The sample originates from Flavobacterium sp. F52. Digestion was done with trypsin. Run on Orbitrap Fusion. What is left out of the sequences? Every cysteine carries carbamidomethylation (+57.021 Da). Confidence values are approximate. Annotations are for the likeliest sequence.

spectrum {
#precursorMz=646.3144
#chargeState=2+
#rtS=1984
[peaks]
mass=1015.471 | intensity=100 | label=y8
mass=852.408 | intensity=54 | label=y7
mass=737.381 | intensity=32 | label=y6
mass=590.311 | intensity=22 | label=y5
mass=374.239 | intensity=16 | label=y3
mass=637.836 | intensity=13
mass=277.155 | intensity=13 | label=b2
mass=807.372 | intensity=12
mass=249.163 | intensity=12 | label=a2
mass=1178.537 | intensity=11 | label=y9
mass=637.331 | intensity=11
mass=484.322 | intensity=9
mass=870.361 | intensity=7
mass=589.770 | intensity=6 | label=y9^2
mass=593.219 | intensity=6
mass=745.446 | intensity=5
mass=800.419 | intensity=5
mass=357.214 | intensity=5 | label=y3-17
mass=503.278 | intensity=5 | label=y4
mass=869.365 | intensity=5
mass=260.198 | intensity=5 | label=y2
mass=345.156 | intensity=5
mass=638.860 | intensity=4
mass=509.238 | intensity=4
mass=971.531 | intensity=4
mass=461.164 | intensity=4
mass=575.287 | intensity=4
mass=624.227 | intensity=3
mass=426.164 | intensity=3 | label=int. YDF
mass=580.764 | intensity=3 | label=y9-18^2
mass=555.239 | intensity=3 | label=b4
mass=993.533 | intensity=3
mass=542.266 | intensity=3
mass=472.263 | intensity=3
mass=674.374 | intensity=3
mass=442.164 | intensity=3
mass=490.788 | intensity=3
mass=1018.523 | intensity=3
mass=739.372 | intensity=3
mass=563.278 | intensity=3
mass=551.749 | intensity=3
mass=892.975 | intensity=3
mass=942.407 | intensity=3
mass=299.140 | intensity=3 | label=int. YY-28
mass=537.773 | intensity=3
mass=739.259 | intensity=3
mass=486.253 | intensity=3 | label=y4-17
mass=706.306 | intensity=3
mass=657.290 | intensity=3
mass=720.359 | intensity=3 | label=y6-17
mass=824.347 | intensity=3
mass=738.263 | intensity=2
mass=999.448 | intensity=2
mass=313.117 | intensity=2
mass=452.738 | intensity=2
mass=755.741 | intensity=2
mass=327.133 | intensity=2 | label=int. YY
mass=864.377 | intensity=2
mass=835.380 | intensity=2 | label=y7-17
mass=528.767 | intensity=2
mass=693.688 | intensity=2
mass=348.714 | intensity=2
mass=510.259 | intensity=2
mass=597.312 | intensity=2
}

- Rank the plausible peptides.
  IYYDFSENLK
Confidence: confident

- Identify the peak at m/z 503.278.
  m/z 503.278 is due to y4, that is, the last 4 residues (ENLK), charge 1+.